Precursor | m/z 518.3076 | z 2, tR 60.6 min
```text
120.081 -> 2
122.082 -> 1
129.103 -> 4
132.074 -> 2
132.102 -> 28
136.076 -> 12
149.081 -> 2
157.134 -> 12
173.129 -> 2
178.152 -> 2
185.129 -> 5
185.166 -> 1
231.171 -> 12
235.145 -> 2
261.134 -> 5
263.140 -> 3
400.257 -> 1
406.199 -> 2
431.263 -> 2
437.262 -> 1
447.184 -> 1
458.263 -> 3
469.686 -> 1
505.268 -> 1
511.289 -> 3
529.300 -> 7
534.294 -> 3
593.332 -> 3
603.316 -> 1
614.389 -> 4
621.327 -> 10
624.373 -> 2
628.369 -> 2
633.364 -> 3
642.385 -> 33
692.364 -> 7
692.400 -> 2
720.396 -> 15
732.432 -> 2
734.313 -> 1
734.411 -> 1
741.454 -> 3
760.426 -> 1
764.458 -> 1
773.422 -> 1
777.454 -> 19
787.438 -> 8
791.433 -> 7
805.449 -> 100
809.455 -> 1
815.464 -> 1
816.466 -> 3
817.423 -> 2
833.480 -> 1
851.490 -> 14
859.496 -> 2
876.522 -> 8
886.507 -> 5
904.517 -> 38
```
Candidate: ALSKEIYVI
Certainty: secure, 99%
Chemical formula: C49H82N10O14; Mass error: -0.5 ppm; Intensity explained: 78%; Bonds covered: 7 of 8; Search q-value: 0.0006; Species: Homo sapiens; Order taken from the database: A1-L2
Ion assignments: {"b7": 805.449, "b8": 904.517, "b6": 642.385, "y1": 132.102, "a7": 777.454, "y7": 851.490, "a2": 157.134, "immonium Y": 136.076, "y2": 231.171, "b7-H2O": 787.438, "a8": 876.522, "b5": 529.300, "b8-H2O": 886.507, "b2": 185.129, "a6": 614.389, "internal KEIY": 534.294, "internal LSKE": 458.263, "b5-H2O": 511.289, "internal YV": 263.140, "internal YV-CO": 235.145, "internal EIY": 406.199, "b6-H2O": 624.373, "y7-H2O": 833.480, "b4": 400.257, "internal EIYV": 505.268, "y6": 764.458}

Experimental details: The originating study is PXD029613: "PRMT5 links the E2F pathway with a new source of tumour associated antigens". The sample was taken from Homo sapiens. Protease treatment was omitted before the peptides were measured. The spectra were recorded on Orbitrap Fusion Lumos.